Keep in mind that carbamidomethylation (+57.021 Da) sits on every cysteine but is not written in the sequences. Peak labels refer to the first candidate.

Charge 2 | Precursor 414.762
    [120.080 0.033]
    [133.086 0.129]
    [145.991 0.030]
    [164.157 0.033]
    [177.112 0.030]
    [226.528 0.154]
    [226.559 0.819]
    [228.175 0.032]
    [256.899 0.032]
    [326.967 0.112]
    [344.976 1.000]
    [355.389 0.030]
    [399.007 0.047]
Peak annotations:
- 228.175: b2+
Best hit: VKGRVNR
Reliability: 60%
Could also be: something else, probability 40%
Observed mass: 827.509 Da

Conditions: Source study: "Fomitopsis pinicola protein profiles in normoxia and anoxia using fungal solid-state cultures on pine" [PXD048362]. The sample under study is from Fomitopsis pinicola. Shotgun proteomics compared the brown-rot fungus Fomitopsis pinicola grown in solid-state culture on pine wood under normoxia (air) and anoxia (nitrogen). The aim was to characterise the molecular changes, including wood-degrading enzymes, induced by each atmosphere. Proteins were proteolysed with trypsin. For these measurements the instrument was Orbitrap Exploris 480.